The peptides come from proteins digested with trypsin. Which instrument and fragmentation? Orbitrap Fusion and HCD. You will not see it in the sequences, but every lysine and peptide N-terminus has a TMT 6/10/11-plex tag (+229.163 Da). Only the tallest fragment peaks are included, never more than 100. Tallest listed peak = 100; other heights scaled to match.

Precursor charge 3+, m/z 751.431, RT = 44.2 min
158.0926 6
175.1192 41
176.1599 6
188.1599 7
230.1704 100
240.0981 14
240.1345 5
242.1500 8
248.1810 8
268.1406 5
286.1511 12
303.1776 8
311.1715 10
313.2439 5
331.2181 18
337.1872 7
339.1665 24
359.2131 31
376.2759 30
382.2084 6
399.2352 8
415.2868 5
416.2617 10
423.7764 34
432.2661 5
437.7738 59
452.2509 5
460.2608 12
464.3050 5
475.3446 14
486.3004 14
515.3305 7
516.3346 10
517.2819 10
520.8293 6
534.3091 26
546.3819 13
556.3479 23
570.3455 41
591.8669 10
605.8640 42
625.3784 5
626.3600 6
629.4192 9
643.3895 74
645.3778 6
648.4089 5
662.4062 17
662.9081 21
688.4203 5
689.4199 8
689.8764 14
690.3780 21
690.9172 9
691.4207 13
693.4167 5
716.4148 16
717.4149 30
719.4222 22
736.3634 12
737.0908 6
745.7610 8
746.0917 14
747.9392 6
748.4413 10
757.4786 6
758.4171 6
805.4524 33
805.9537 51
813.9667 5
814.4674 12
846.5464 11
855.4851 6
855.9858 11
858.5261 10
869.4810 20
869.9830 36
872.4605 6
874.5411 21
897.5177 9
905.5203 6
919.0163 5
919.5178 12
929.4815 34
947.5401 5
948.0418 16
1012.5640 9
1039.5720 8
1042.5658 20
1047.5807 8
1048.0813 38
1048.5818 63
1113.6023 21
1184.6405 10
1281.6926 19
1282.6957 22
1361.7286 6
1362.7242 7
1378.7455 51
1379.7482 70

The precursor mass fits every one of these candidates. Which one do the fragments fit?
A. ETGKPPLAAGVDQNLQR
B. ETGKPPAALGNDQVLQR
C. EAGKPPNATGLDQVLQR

Best fit: B
Matched b and y fragment ions: 20 for A, 29 for B and 13 for C.

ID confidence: very strong
Matched peaks: cleaved tag = 230.1704, y5 = 643.3895, y13 iso1 = 1379.7482, b4^2+ = 437.7738, y13 = 1378.7455, b12^2+ iso1 = 805.9537, b8^2+ = 605.8640, b7^2+ = 570.3455, y1 = 175.1192, b13^2+ iso1 = 869.9830, y8 = 929.4815, b12^2+ = 805.4524, b1 = 359.2131, y12 iso1 = 1282.6957, y10 = 1113.6023, b9^2+ iso1 = 662.9081, y13^2+ iso1 = 690.3780, b4 = 874.5411, y9 = 1042.5658, b13^2+ = 869.4810, y12 = 1281.6926, a1 = 331.2181, b9^2+ = 662.4062, precursor-17^3+ iso1 = 746.0917, b5^2+ = 486.3004, y13^2+ = 689.8764, b10^2+ iso1 = 691.4207, b2 = 460.2608, y2-17 = 286.1511, a4 = 846.5464, b3 = 517.2819, b11^2+ iso1 = 748.4413, y3 = 416.2617, y11 = 1184.6405, TGK internal = 516.3346, b10^2+ = 690.9172, LQ internal = 242.1500, precursor-17^3+ = 745.7610, y3-17 = 399.2352, y2 = 303.1776, y4 = 515.3305, PPAA internal = 337.1872, y13-17 iso1 = 1362.7242, y13-17 = 1361.7286, b11^2+ = 747.9392, y5-17 = 626.3600, y6 = 758.4171, y1-17 = 158.0926, y7 = 872.4605, y16^2+ = 947.5401, b14^2+ = 919.0163, PAA internal = 240.1345, GK internal = 415.2868, a2 = 432.2661